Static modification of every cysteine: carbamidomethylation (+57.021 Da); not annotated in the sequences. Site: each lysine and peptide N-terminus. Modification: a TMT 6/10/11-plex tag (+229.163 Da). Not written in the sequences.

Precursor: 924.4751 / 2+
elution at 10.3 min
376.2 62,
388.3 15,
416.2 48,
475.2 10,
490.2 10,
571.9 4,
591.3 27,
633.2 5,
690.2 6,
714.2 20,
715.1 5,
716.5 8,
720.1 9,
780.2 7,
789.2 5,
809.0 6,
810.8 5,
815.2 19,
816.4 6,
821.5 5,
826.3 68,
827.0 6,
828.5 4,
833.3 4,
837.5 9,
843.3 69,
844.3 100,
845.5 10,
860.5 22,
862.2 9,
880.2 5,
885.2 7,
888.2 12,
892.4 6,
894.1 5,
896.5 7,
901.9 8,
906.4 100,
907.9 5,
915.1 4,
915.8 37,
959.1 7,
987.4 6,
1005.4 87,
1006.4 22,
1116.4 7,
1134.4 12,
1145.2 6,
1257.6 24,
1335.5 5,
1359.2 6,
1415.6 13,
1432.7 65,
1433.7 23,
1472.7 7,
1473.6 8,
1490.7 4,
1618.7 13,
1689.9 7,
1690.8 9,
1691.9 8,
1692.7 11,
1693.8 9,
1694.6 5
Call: GEPSNEPSTETNK [confident, 99%]
Mods: only the fixed ones | Formula: C71[13C]8H128N18[15N]2O30 | Precursor error: +2.3 ppm | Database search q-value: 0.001 | Protein match: Zinc transporter ZIP10 (SLC39A10, Q9ULF5) | Organism: Homo sapiens | Stretches of unproven order: G1-E2, S4-N5, P7-S8
Assignments: [(1005.4, "y7"), (843.3, "b6"), (826.3, "b6-NH3"), (1432.7, "y11"), (376.2, "y1"), (416.2, "b2"), (915.8, "precursor-H2O²⁺"), (591.3, "y3"), (1257.6, "b10"), (1433.7, "y11 13C"), (1006.4, "y7 13C"), (714.2, "b5"), (388.3, "a2"), (1415.6, "y11-NH3"), (1134.4, "y8"), (490.2, "y2"), (720.1, "y4"), (1116.4, "y8-H2O"), (1472.7, "b12"), (987.4, "y7-H2O"), (715.1, "b5 13C"), (821.5, "y5"), (1335.5, "y10")]

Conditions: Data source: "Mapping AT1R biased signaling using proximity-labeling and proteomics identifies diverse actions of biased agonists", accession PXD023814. The biological source of the sample is Homo sapiens. The enzyme used for digestion was trypsin. These are CID spectra. Fragment masses are of low resolution, good to about 0.5 m/z.